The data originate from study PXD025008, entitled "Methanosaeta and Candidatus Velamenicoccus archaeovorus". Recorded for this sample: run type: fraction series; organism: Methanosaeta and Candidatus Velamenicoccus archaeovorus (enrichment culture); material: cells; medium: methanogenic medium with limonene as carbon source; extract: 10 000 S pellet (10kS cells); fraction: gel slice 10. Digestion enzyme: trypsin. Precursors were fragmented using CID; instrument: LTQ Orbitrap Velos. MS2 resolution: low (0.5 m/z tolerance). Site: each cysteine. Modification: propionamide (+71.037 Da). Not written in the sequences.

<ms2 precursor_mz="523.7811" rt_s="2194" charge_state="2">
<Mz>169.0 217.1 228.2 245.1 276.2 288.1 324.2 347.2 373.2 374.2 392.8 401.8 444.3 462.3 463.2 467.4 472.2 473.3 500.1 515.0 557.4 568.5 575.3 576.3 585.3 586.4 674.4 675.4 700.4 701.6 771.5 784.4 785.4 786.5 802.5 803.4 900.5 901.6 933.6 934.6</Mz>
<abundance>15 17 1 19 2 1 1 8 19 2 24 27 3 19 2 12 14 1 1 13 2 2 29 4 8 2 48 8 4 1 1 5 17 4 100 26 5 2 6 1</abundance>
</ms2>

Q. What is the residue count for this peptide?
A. The peptide is 9 residues long.

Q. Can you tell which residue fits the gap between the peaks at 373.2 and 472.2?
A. The distance between the peaks is 99.0, which fits the residue mass of valine (V), 99.1.

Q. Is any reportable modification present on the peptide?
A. No.

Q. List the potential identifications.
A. LMQVLDAEK
Match confidence: firm
Runners-up: -

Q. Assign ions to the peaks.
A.
217.1 a_2
245.1 b_2
347.2 y_3
373.2 b_3
374.2 b_3 M+1
392.8 y_7-H2O²⁺
401.8 y_7²⁺
462.3 y_4
463.2 y_4 M+1
467.4 y_8²⁺
472.2 b_4
473.3 b_4 M+1
515.0 precursor-H2O²⁺
575.3 y_5
576.3 y_5 M+1
585.3 b_5
586.4 b_5 M+1
674.4 y_6
675.4 y_6 M+1
700.4 b_6
771.5 b_7
784.4 y_7-H2O
785.4 y_7-NH3
786.5 y_7-NH3 M+1
802.5 y_7
803.4 y_7 M+1
900.5 b_8
901.6 b_8 M+1
933.6 y_8
934.6 y_8 M+1

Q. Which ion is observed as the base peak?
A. m/z 802.5 is due to y_7, that is, the last 7 residues (QVLDAEK), charge 1+.

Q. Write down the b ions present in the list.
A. b2, b3, b4, b5, b6, b7 and b8.

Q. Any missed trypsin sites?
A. None were missed.

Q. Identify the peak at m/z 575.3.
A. mz=575.3; ion=y_5; description=the last 5 residues (LDAEK), charge 1+